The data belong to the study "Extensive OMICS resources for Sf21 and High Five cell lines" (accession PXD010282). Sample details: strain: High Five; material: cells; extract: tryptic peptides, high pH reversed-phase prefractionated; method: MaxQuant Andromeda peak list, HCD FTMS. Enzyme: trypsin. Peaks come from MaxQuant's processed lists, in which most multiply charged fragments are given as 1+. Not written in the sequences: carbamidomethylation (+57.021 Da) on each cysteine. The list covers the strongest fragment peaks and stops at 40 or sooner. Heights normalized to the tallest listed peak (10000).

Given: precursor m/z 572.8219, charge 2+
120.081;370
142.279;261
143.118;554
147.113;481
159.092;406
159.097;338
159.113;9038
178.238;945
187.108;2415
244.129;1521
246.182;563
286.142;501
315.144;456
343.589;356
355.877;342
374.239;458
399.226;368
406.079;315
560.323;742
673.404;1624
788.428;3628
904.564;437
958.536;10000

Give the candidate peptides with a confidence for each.
SVGLDLWQVK
Assignment confidence: secure, 99%
Alternative assignments: n/a

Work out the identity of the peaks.
147.113 y1; 159.092 imm(W); 159.113 a2; 187.108 b2; 244.129 b3; 246.182 y2; 286.142 int GLD; 315.144 int WQ; 374.239 y3; 399.226 int GLDL; 560.323 y4; 673.404 y5; 788.428 y6; 958.536 y8